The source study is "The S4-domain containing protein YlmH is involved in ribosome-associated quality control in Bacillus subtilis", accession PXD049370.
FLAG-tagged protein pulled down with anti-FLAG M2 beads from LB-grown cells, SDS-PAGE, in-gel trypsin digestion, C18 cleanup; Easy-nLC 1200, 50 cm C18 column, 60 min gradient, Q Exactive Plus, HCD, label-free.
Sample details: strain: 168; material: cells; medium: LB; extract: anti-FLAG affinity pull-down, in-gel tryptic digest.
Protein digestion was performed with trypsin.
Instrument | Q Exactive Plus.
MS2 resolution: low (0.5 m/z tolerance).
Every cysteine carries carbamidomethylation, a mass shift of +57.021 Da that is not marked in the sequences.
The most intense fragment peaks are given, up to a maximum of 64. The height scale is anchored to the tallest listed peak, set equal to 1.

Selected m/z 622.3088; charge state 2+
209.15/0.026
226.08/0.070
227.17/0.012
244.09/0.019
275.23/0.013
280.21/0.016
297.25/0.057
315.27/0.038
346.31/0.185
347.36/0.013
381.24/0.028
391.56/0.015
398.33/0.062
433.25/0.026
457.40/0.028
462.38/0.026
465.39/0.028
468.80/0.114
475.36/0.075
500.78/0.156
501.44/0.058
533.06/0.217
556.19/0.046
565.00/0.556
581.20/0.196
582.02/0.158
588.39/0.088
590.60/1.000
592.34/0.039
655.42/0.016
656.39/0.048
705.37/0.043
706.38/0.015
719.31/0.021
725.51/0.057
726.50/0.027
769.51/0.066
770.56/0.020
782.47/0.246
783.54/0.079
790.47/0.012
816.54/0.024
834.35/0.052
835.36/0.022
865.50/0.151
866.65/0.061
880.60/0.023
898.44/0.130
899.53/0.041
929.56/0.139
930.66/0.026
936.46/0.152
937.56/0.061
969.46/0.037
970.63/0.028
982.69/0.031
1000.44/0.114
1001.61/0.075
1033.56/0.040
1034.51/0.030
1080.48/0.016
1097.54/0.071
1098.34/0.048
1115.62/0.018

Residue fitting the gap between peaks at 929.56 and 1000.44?
Observed difference: 70.88. Matching residue: alanine (A). Residue mass: 71.04.

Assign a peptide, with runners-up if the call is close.
1. DKAM(+15.99)GHIEAGAK - firm, 99%

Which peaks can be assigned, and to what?
275.23 = y3; 346.31 = y4; 475.36 = y5; 588.39 = y6; 725.51 = y7; 782.47 = y8; 929.56 = y9; 465.39 = y9(2+); 1000.44 = y10; 500.78 = y10(2+); 565.00 = y11(2+); 315.27 = b3; 462.38 = b4; 656.39 = b6; 769.51 = b7; 898.44 = b8; 969.46 = b9; 1097.54 = b11; 226.08 = b2-18; 297.25 = b3-18; 880.60 = b8-18; 1080.48 = b11-17; 726.50 = y7 isotope; 770.56 = b7 isotope; 783.54 = y8 isotope; 899.53 = b8 isotope; 930.66 = y9 isotope; 970.63 = b9 isotope; 1001.61 = y10 isotope

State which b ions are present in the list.
b3, b4, b6, b7, b8, b9 and b11.